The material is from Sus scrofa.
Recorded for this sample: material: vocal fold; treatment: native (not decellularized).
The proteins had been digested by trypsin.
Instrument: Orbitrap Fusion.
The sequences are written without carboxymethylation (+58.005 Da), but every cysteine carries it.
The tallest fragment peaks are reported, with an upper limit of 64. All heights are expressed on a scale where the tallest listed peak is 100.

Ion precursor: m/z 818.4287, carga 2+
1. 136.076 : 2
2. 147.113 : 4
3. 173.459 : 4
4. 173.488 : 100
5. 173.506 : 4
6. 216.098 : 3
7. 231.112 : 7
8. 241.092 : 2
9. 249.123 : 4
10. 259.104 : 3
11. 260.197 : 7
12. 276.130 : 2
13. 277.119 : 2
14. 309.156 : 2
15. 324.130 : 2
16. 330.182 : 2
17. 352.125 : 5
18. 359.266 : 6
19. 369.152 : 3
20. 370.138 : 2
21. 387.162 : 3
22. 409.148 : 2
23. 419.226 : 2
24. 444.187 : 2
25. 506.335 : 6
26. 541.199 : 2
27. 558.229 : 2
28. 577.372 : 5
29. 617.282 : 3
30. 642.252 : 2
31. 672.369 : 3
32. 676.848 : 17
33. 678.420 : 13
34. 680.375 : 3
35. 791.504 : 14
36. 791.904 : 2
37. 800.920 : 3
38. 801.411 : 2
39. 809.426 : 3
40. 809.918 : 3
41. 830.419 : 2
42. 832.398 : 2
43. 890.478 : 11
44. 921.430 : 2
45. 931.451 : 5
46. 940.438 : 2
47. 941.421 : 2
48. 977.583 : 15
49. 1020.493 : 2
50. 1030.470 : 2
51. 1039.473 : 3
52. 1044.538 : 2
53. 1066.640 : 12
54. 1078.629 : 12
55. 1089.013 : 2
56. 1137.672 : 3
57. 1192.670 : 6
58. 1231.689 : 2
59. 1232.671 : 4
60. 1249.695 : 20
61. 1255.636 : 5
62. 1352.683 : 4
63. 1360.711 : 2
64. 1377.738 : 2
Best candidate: GGGSQGNTWLTAFVLK, probability 0.99
Modified residues: none
Theoretical neutral mass: 1634.8417 Da
Backbone bonds with an ion: 12 of 15
Stretches of unproven order: G1-S4
Matched peaks: [(1249.70, "y_11"), (977.58, "y_8"), (791.50, "y_7"), (678.42, "y_6"), (1078.63, "y_9"), (260.20, "y_2"), (506.34, "y_4"), (1192.67, "y_10"), (359.27, "y_3"), (577.37, "y_5"), (1232.67, "y_11-NH3"), (147.11, "y_1"), (369.15, "b_5-H2O"), (259.10, "b_4"), (809.92, "p-NH3(2+)"), (809.43, "p-H2O(2+)"), (387.16, "b_5"), (216.10, "internal-SQ"), (680.38, "y_12-H2O(2+)"), (1231.69, "y_11-H2O"), (370.14, "b_5-NH3"), (941.42, "b_10-NH3"), (940.44, "b_10-H2O"), (642.25, "b_8-NH3"), (241.09, "b_4-H2O"), (541.20, "b_7-NH3"), (444.19, "b_6"), (558.23, "b_7"), (419.23, "internal-TAFV")]